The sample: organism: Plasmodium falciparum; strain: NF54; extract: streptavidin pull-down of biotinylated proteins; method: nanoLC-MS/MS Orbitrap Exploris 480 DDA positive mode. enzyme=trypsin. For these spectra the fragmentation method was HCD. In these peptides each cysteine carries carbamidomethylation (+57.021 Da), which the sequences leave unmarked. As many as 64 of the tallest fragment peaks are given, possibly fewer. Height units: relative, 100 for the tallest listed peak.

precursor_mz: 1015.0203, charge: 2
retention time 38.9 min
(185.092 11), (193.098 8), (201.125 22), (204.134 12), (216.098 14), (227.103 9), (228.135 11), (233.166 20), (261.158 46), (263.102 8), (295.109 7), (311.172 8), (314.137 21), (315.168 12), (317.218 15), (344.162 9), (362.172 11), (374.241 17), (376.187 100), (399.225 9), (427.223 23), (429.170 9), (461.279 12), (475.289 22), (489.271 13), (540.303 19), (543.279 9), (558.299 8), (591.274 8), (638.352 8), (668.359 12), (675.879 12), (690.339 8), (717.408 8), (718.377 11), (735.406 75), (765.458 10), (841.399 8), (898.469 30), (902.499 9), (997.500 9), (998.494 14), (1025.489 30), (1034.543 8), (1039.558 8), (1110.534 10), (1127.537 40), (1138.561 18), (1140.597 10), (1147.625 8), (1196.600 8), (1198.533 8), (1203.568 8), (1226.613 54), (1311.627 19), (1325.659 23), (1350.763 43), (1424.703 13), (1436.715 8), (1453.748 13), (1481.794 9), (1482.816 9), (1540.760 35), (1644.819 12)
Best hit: LFDISQVVNDYPYTINK
How sure: very high
Alternatives: none
Modified residues: none | Theoretical neutral mass: 2028.0204 Da | Backbone bonds with an ion: 11 of 16 | Measured neutral mass: 2028.026 Da | Residues the ladder does not order: L1-F2, Q6-V7, N9-D10, I15-K17
Explained peaks:
- 376.187: b3
- 735.406: y6
- 1226.613: y10
- 261.158: b2
- 1127.537: y9
- 1540.760: y13
- 898.469: y7
- 475.289: y4
- 201.125: IS internal
- 233.166: a2
- 374.241: y3
- 216.098: SQ internal
- 489.271: b4
- 1453.748: y12
- 461.279: a4
- 315.168: SQV internal
- 362.172: PYT internal
- 718.377: y6-NH3
- 228.135: QV internal
- 902.499: b8
- 344.162: PYT-H2O internal
- 263.102: FD internal
- 558.299: b5-H2O
- 1436.715: y12-NH3
- 638.352: y5